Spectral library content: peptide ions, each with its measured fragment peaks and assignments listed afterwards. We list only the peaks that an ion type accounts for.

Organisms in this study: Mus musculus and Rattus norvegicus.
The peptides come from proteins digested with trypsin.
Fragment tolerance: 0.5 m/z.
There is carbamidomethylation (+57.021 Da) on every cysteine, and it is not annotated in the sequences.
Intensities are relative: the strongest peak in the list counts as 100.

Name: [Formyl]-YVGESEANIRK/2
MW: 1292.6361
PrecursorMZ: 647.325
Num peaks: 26
291.03 24 b2
303.19 10 y2
348.13 20 b3
409.25 16 y7^2
416.29 9 y3
459.21 6 b4-H2O
477.15 11 b4
502.25 57 y9^2
513.35 6 y4-NH3
530.35 26 y4
546.29 6 b5-H2O
551.80 20 y10^2
584.35 10 y5-NH3
601.31 58 y5
602.35 18 y5 13C
675.30 8 b6-H2O
730.43 37 y6
764.16 5 b7
799.43 8 y7-H2O
800.50 14 y7-NH3
817.48 100 y7
818.47 9 y7 13C
946.52 15 y8
985.50 8 y9-H2O
1003.54 53 y9
1147.66 9 b10
How sure: good, 90%

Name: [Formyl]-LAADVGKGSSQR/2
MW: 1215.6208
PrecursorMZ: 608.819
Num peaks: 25
213.03 13 b2
284.06 13 b3
331.84 5 y6^2
360.22 7 y7^2
372.20 17 y3-H2O
381.19 12 b4-H2O
390.23 6 y3
399.14 28 b4
409.70 33 y8^2
467.32 9 y9^2
477.24 9 y4
498.29 9 b5
502.79 14 y10^2
534.23 74 y5
535.31 6 y5 13C
662.30 26 y6
702.40 5 y7-NH3
719.38 100 y7
720.48 10 y7 13C
722.30 5 b8-H2O
801.45 6 y8-NH3
818.48 21 y8
827.40 25 b9
933.48 19 y9
1004.55 5 y10
How sure: good, 85%

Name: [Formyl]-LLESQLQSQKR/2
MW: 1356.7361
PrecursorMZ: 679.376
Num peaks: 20
255.16 15 b2
384.17 23 b3
431.28 9 y3
453.16 15 b4-H2O
471.22 16 b4
487.66 32 y8^2
518.27 60 y4
519.23 14 y4 13C
552.37 15 y9^2
581.29 15 b5-H2O
608.95 12 y10^2
646.42 100 y5
647.55 12 y5 13C
712.33 18 b6
742.37 10 y6-NH3
759.44 79 y6
760.30 13 y6 13C
887.56 35 y7
974.58 50 y8
1103.58 15 y9
How sure: good, 90%